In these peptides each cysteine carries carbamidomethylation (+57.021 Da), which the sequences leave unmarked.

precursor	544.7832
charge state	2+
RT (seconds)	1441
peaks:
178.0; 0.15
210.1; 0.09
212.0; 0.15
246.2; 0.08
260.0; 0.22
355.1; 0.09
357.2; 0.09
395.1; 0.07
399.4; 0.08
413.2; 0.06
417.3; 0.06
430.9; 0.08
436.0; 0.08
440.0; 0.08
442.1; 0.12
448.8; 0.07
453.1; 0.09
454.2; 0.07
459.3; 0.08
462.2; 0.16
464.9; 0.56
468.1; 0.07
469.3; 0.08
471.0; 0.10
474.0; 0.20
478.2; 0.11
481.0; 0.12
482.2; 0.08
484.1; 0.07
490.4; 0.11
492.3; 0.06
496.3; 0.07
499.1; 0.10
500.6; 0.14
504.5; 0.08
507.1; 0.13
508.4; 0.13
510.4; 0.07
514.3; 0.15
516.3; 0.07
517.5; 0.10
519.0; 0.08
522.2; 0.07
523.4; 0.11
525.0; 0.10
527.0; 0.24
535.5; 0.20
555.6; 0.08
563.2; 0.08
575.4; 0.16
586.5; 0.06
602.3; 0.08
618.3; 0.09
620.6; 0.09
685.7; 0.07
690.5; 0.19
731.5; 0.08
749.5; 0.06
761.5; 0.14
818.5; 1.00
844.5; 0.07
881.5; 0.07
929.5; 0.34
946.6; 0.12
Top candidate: AAQGADLSEVK (prob. 0.99)
Modified residues: none | Chemical formula: C45H77N13O18 | Precursor mass error: +0.8 ppm | Bond coverage: 7 of 10 | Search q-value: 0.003 | Order taken from the database: S8-E9, V10-K11
Peak annotations: 246.2 = y2, 462.2 = y4, 575.4 = y5, 690.5 = y6, 761.5 = y7, 818.5 = y8, 946.6 = y9, 474.0 = y9++, 399.4 = b5, 514.3 = b6, 929.5 = y9-NH3, 464.9 = y9-H2O++, 496.3 = b6-H2O

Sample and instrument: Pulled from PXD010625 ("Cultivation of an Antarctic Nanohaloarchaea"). Conditions of this sample: run type: fraction series; organism: Candidatus Nanohaloarchaeum antarcticus with Halorubrum lacusprofundi (enrichment co-culture); material: cells (whole cell protein extract); extract: SDS-PAGE gel slice, in-gel trypsin digest; fraction: gel slice above 315 kDa. Proteins were proteolysed with trypsin. The mass spectrometer used for acquisition was Orbitrap Fusion Lumos. MS2 resolution: low (0.5 m/z tolerance).